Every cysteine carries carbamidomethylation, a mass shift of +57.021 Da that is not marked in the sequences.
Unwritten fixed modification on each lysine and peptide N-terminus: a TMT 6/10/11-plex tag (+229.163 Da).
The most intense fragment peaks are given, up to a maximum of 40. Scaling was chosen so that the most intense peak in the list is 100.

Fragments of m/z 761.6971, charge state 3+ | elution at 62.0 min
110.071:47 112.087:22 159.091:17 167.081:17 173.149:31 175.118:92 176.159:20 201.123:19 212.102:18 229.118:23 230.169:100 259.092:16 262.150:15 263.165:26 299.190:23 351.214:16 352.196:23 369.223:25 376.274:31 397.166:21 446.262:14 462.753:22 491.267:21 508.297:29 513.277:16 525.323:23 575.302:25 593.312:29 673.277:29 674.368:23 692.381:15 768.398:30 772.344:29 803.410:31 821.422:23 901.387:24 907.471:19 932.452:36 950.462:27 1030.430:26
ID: S[+79.9663]FEVEEVETPNSTPPRR, confident
Modifications: phosphorylation on S1
Molecular formula: C92[13C]4H153N25[15N]O36P
Precursor mass error: -3.9 ppm
Share of listed intensity explained: 64%
Backbone bonds with an ion: 9 of 16
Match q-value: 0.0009
Source protein: Septin-9 (SEPTIN9, Q9UHD8)
Position in protein: 30-46
Neutral mass: 2282.069 Da
Fragment ions: 112.087: imm. R-17 | 175.118: y1 | 201.123: internal EV-28 | 212.102: internal PN | 229.118: internal EV | 230.169: cleaved tag | 259.092: internal EE | 263.165: y4^2+ | 351.214: internal PPR | 397.166: b1 | 446.262: b2-98 | 462.753: y8^2+ | 508.297: y4-17 | 513.277: y9^2+ | 525.323: y4 | 575.302: b3-98 | 673.277: b3 | 674.368: b4-98 | 772.344: b4 | 803.410: b5-98 | 901.387: b5 | 907.471: y8-17 | 932.452: b6-98 | 1030.430: b6

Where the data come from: The sample was sourced from Homo sapiens. Digested with trypsin. Mass spectrometer: Q Exactive.